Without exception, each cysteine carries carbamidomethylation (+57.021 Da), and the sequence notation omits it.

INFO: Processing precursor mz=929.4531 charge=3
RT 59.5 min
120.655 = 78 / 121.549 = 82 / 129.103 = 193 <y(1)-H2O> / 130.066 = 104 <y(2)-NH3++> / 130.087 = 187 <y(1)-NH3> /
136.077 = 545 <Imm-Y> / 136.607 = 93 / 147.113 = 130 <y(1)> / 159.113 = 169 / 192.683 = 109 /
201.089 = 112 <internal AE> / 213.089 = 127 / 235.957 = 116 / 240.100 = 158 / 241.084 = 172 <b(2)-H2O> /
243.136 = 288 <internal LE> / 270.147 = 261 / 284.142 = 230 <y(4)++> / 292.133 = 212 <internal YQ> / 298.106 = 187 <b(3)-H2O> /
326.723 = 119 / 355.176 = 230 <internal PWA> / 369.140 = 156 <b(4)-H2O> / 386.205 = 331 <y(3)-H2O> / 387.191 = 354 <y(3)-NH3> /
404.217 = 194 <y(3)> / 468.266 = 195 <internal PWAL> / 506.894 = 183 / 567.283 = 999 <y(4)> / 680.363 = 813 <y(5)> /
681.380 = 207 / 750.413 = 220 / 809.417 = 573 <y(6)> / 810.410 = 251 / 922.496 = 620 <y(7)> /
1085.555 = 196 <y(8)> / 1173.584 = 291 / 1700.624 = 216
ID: EEGAEGRPWALSVTMSYLEIYQEK (probable, 90%)
Modifications: none | Molecular formula: C124H188N30O41S | Monoisotopic mass: 2785.3269 Da | Precursor error: +3.8 ppm | Precursor neutral mass: 2785.337 Da

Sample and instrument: Organism: Homo sapiens. Proteins were proteolysed with trypsin. Acquired with HCD fragmentation.